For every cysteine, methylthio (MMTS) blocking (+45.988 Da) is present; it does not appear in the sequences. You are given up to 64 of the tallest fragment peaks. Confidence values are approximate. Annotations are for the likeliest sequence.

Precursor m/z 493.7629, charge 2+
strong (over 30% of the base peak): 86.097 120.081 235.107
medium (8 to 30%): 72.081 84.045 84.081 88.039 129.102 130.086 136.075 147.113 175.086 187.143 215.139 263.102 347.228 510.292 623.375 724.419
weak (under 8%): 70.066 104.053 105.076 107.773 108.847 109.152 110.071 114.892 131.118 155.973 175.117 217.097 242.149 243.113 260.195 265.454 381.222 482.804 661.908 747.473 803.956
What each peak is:
- 147.11: y1
- 260.20: y2
- 347.23: y3
- 510.29: y4
- 623.38: y5
- 724.42: y6
- 263.10: b2
- 129.10: y1-H2O
- 130.09: y1-NH3
- 88.04: a1
- 235.11: a2
- 187.14: internal TL-CO
- 215.14: internal TL
- 84.08: K-NH3 immonium
- 86.10: L/I immonium
- 120.08: F immonium
- 136.08: Y immonium
Peptide candidates: {"DFTLYSLK": "99%"}
Theoretical neutral mass: 985.5120 Da; Precursor mass error: -0.8 ppm; Explained intensity: 74%; Bonds covered: 6 of 7; Taxon: Diaphorina citri; Precursor neutral mass: 985.511 Da

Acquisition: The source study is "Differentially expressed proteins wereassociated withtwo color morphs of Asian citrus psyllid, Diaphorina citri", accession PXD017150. Species sampled: Diaphorina citri. The study compares protein profiles of blue and non-blue (gray and yellow) color morphs of the Asian citrus psyllid, which differ in flight capacity and in how efficiently they transmit the Huanglongbing-associated bacterium. It also asks how infection with that bacterium changes the abundance of immunity-related proteins in each morph. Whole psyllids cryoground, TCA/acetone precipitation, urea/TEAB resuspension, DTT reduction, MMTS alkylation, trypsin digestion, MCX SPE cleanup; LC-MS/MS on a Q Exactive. Digestion of the proteins employed trypsin. What were the spectra measured on? Q Exactive.